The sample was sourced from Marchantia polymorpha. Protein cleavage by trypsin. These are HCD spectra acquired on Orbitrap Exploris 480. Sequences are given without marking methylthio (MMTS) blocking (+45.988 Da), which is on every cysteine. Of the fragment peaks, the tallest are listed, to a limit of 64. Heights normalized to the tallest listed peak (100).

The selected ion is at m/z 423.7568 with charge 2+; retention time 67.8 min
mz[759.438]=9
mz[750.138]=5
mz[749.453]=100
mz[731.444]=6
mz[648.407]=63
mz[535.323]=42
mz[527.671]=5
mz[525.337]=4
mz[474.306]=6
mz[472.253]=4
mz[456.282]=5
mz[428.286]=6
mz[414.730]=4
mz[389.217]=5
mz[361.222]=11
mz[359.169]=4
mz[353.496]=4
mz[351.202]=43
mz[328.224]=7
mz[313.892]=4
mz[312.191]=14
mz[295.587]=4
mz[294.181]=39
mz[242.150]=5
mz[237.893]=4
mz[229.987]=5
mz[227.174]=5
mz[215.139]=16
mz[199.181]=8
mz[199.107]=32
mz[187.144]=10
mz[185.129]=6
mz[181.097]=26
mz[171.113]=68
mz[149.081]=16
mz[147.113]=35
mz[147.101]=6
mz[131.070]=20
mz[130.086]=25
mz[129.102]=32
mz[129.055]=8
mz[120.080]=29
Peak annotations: y1 147.113; y2 294.181; y3 351.202; y5 535.323; y6 648.407; y7 749.453; b2 199.107; b3 312.191; y1-H2O 129.102; y1-NH3 130.086; y7-H2O 731.444; b2-H2O 181.097; a2 171.113; int. IA 185.129; int. TL-CO 187.144; int. LI-CO 199.181; int. TL 215.139; int. LI 227.174; int. IAG 242.150; int. TLI 328.224; int. IAGF 389.217; immonium F 120.080
Candidate peptides: {"PTLIAGFK": "99%"}
Modifications: none
Formula: C41H67N9O10
Calculated mass: 845.5011 Da
Precursor error: -2.4 ppm
Matched intensity: 82%
Cleavages seen: 6 of 7
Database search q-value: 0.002